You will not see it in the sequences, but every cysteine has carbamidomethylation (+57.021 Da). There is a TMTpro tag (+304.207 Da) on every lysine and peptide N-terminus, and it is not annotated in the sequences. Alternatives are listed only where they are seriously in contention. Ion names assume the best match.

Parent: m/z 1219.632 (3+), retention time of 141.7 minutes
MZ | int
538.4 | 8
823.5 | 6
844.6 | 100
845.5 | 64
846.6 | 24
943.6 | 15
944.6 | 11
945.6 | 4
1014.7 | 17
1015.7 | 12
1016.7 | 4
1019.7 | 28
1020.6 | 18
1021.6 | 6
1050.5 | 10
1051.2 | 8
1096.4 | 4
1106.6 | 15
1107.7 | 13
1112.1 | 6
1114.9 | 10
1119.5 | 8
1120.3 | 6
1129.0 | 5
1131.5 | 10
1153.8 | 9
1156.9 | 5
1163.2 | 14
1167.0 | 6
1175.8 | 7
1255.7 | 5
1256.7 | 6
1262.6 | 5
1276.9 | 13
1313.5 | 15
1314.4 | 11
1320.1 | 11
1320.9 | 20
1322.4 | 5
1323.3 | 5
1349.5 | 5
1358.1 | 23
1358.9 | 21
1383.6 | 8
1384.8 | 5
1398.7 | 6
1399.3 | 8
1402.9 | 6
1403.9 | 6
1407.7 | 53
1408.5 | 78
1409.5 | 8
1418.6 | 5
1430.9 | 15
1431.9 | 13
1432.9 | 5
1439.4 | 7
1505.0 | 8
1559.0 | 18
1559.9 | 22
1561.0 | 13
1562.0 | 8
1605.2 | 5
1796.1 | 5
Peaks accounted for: y8 844.6 | y9 943.6 | y10 1014.7 | y14 1402.9 | y21²⁺ 1050.5 | y26²⁺ 1320.1 | b5 823.5 | b7 1019.7 | b8 1106.6 | b11 1430.9 | b12 1559.0 | b23²⁺ 1322.4 | b24²⁺ 1358.1 | b25²⁺ 1407.7 | b19-H2O²⁺ 1119.5 | b23-H2O²⁺ 1313.5 | y8 isotope 845.5 | y9 isotope 944.6 | y10 isotope 1015.7 | b7 isotope 1020.6 | y14 isotope 1403.9 | b11 isotope 1431.9
Leading candidate: SCSPSPVSPQVQPQAADTISDSVAVPASLLGMR
Estimated confidence: highly likely
Also possible: none in contention
Modifications: only the fixed ones; Calculated mass: 3655.8510 Da; Matched intensity: 52%; Backbone bonds with an ion: 9 of 32; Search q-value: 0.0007; Protein match: Anillin (ANLN, Q9NQW6); Position in protein: 95-127; Stretches of unproven order: S1-S5, P6-V7, P9-V11, P13-I19, S20-V23, P26-R33

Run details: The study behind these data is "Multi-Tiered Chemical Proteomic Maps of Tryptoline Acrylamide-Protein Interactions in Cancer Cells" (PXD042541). Material from Homo sapiens was analysed. Experimental condition: strain: Ramos; material: cells. The protease used was trypsin. Precursors were fragmented using CID. Expect fragment mass errors of up to 0.5 m/z.